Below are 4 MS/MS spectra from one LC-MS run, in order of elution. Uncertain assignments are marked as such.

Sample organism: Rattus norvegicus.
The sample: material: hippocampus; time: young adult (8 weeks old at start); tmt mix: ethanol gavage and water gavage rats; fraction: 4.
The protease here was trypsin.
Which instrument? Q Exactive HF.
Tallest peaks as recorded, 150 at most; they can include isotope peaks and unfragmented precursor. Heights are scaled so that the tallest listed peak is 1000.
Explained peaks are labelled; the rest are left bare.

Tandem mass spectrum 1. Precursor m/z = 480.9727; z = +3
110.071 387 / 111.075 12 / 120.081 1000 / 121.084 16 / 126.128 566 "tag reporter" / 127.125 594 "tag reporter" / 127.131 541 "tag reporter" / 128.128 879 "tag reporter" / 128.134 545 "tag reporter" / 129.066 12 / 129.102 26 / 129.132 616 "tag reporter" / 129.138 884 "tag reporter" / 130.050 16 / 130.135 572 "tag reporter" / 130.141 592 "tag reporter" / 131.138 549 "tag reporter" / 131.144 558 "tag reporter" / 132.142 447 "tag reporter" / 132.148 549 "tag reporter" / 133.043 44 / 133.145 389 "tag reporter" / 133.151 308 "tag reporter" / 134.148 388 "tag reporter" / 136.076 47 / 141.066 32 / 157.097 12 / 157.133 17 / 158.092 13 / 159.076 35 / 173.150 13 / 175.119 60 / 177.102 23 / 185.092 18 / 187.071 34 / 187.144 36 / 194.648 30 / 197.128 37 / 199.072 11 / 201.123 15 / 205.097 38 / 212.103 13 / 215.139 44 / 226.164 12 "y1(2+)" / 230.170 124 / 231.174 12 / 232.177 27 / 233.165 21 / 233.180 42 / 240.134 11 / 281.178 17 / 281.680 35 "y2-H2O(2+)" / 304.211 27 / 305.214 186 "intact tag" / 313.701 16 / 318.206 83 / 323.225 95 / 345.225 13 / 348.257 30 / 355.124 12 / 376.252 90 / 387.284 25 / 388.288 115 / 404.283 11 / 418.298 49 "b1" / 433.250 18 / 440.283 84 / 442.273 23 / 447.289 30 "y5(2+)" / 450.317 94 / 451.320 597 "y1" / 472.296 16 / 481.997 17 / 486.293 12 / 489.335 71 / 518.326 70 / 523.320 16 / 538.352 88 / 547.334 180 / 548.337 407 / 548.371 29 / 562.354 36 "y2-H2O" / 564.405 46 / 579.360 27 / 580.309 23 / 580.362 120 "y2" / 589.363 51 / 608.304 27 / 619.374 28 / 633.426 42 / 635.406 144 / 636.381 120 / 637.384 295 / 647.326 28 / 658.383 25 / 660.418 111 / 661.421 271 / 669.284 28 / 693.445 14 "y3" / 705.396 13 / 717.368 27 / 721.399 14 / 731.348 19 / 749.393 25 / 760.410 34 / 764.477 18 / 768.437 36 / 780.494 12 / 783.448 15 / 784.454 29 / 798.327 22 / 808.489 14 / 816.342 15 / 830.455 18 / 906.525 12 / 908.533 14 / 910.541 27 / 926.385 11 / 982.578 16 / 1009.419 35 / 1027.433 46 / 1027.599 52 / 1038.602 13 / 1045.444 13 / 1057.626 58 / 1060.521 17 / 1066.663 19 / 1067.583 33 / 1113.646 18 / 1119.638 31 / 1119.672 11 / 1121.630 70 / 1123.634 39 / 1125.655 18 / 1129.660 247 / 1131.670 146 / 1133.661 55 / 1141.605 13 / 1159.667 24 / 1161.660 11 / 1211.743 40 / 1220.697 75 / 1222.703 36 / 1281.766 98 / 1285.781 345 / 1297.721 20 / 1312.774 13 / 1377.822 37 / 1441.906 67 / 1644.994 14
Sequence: [TMTpro]-LESLLEK[TMTpro] as its M+1 isotope
ID confidence: very low
Other candidates: [TMTpro]-SRLESLK[TMTpro] - very low
More than one sequence is compatible with the scan.
Precursor neutral mass: 1439.896 Da (M+1 peak)

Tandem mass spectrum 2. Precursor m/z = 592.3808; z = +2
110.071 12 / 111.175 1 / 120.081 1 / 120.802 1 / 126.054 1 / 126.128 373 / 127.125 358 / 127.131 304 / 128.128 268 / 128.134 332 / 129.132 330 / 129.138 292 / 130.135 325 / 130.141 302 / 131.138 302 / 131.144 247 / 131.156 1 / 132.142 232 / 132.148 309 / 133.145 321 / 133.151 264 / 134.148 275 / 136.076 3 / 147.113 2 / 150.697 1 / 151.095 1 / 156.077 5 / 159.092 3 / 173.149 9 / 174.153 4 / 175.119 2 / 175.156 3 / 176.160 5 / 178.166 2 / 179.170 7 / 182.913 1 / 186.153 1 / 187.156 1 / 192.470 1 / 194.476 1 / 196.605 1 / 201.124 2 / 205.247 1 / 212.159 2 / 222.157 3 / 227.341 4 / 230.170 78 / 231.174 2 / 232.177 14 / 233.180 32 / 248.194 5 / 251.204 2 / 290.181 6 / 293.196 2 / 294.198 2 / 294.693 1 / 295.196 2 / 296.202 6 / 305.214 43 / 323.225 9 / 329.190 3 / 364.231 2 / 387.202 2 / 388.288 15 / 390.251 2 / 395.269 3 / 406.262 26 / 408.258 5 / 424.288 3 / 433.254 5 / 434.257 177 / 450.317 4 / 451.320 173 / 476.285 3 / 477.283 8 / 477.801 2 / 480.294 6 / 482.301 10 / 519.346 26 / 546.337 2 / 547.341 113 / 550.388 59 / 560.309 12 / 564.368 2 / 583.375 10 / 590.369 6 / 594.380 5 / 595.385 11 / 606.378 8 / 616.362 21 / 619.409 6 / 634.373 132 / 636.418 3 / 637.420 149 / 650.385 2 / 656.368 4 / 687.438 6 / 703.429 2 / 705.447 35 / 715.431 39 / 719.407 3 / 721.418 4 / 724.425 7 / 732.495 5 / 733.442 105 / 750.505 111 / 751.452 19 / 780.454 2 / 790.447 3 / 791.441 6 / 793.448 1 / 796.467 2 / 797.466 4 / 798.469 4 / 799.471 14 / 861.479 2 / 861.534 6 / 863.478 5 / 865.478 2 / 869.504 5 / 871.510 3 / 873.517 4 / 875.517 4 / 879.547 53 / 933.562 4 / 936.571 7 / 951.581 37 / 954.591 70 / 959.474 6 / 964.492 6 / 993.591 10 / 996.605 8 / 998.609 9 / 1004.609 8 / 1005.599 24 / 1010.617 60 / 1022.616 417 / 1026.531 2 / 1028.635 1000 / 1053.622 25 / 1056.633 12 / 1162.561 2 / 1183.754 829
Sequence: no reliable match
Precursor neutral mass: 1182.747 Da

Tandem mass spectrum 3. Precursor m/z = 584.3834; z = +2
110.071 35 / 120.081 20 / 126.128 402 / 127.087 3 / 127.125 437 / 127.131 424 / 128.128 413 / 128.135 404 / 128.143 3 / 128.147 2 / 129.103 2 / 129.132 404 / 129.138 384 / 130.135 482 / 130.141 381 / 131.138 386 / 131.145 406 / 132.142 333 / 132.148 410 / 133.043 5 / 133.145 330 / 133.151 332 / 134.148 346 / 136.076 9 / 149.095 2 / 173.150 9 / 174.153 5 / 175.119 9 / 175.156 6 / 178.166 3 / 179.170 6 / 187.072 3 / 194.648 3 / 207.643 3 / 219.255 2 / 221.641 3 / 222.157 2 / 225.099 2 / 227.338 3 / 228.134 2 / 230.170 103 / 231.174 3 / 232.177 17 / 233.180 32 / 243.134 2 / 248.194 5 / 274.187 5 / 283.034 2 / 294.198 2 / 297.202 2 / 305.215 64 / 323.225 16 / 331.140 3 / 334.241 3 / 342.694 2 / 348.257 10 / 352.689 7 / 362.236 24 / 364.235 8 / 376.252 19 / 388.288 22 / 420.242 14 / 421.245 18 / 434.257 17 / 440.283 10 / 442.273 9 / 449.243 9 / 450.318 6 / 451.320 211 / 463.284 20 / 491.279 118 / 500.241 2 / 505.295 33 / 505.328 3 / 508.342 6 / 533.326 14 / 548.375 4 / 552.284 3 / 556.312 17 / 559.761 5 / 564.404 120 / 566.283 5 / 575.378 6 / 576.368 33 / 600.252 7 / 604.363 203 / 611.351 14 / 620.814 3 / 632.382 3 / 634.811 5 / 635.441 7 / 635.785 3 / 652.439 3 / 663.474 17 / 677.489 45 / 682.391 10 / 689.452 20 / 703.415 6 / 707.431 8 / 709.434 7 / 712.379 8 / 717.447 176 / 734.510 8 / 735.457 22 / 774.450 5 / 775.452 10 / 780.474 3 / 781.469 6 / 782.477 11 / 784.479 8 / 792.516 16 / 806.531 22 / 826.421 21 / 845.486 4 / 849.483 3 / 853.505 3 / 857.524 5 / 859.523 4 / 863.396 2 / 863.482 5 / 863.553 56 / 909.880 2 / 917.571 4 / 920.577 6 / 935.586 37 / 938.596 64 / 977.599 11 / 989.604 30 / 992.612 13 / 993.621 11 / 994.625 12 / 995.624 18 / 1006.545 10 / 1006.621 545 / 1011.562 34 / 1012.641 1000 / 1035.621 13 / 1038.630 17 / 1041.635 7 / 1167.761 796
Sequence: not identified
Precursor neutral mass: 1166.752 Da

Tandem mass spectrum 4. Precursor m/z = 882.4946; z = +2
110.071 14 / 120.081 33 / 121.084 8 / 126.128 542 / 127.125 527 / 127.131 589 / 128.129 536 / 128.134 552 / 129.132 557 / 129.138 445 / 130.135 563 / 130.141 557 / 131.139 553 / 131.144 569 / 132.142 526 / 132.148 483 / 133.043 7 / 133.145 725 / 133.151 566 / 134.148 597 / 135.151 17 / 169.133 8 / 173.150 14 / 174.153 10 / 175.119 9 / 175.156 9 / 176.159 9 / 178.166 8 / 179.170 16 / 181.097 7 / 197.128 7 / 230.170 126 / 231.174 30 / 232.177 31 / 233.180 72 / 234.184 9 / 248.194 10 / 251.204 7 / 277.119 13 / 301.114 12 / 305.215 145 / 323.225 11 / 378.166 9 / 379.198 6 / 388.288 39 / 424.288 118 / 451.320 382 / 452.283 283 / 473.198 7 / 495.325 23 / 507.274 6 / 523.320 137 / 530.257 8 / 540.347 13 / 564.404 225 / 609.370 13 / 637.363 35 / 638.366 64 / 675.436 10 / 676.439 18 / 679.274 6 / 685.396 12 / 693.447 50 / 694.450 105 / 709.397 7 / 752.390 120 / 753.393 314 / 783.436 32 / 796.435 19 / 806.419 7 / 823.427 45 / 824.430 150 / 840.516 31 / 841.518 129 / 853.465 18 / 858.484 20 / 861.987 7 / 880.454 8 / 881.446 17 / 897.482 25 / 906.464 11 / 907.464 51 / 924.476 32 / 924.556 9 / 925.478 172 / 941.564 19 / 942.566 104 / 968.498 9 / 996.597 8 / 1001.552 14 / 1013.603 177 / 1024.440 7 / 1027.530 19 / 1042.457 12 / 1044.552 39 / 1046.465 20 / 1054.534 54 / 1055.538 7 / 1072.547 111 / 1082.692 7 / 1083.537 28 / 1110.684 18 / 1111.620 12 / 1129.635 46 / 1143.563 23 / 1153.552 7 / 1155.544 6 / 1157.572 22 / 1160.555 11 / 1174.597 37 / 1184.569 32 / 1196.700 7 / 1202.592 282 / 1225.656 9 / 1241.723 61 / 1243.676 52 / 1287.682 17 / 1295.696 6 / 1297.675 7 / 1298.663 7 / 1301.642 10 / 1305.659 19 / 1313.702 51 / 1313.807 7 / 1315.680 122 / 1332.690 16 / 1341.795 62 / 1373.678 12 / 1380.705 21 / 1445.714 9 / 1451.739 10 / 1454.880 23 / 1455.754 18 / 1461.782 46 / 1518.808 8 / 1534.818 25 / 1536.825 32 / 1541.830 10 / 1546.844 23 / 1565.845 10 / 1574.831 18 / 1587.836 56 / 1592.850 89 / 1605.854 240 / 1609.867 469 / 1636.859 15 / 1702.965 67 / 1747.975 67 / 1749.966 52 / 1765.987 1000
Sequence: not identified
Precursor neutral mass: 1762.975 Da